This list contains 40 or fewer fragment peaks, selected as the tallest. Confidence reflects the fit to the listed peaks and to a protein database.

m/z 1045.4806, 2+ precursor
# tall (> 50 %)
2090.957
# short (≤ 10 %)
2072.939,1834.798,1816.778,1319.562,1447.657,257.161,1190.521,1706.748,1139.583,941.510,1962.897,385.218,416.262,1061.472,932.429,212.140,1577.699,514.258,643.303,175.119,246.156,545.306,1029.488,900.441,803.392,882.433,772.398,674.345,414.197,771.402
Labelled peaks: y(1) +R = 175.119; y(2) +A = 246.156; y(4) +AV = 416.262; y(5) +E = 545.306; y(6) +E = 674.345; y(7) +E = 803.392; y(8) +E = 932.429; y(9) +E = 1061.472; y(10) +E = 1190.521; y(11) +E = 1319.562; y(12) +K = 1447.657; b(2) +[Carbamidomethyl]-AK = 257.161; b(3) +Q = 385.218; b(4) +E = 514.258; b(5) +E = 643.303; b(6) +K = 771.402; b(7) +E = 900.441; b(8) +E = 1029.488; y(15)-NH3 = 1816.778; b(7)-H2O = 882.433
Best match: [Carbamidomethyl]-AKQEEKEEEEEEEAVAR (70%)
Observed mass: 2088.947 Da

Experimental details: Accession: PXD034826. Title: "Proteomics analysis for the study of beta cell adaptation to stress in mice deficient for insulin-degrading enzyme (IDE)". Organism: Mus musculus. Cleaved with trypsin. Acquired on timsTOF. Multiply charged fragments may be listed at their singly charged m/z, since the data were charge-deconvoluted.